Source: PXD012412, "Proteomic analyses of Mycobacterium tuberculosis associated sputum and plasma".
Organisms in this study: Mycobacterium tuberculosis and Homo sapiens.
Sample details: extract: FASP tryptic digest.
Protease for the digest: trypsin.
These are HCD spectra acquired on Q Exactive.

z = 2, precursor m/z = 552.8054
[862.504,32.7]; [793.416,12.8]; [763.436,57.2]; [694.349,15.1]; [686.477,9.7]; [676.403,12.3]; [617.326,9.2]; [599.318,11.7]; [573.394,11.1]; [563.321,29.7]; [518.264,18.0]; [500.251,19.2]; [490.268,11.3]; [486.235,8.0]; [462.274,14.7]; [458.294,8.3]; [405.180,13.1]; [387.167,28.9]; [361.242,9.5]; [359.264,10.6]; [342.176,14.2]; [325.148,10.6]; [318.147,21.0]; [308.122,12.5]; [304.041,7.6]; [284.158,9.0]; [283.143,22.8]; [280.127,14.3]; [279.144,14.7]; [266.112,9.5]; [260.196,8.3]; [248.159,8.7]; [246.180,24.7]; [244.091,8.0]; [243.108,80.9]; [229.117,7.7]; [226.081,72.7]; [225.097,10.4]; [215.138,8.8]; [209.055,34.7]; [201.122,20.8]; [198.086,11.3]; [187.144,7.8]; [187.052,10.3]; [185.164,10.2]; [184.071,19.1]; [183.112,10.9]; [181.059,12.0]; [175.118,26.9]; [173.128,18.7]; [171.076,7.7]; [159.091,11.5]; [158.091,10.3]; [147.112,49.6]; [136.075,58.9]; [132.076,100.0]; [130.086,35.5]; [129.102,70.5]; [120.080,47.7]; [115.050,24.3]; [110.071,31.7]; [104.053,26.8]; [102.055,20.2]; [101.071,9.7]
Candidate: NQVSLTCLVK
Confidence: near certain, 99%
Chemical formula: C47H85N13O15S | Calculated monoisotopic mass: 1103.6009 Da | Precursor mass error: -4.2 ppm | Intensity explained: 41% | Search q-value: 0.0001 | Order taken from the database: N1-Q2
Peak labels:
[862.504,32.7] [y8]; [793.416,12.8] [?]; [763.436,57.2] [y7]; [694.349,15.1] [?]; [686.477,9.7] [?]; [676.403,12.3] [y6]; [617.326,9.2] [?]; [599.318,11.7] [?]; [573.394,11.1] [?]; [563.321,29.7] [y5]; [518.264,18.0] [?]; [500.251,19.2] [?]; [490.268,11.3] [?]; [486.235,8.0] [?]; [462.274,14.7] [y4]; [458.294,8.3] [?]; [405.180,13.1] [internal SLTC]; [387.167,28.9] [?]; [361.242,9.5] [?]; [359.264,10.6] [y3]; [342.176,14.2] [b3]; [325.148,10.6] [b3-NH3]; [318.147,21.0] [internal LTC]; [308.122,12.5] [?]; [304.041,7.6] [?]; [284.158,9.0] [?]; [283.143,22.8] [?]; [280.127,14.3] [?]; [279.144,14.7] [?]; [266.112,9.5] [?]; [260.196,8.3] [?]; [248.159,8.7] [?]; [246.180,24.7] [y2]; [244.091,8.0] [?]; [243.108,80.9] [b2]; [229.117,7.7] [?]; [226.081,72.7] [b2-NH3]; [225.097,10.4] [b2-H2O]; [215.138,8.8] [?]; [209.055,34.7] [?]; [201.122,20.8] [?]; [198.086,11.3] [?]; [187.144,7.8] [?]; [187.052,10.3] [?]; [185.164,10.2] [?]; [184.071,19.1] [?]; [183.112,10.9] [?]; [181.059,12.0] [?]; [175.118,26.9] [?]; [173.128,18.7] [?]; [171.076,7.7] [?]; [159.091,11.5] [?]; [158.091,10.3] [?]; [147.112,49.6] [y1]; [136.075,58.9] [?]; [132.076,100.0] [?]; [130.086,35.5] [y1-NH3]; [129.102,70.5] [y1-H2O]; [120.080,47.7] [?]; [115.050,24.3] [?]; [110.071,31.7] [?]; [104.053,26.8] [?]; [102.055,20.2] [?]; [101.071,9.7] [Imm-Q]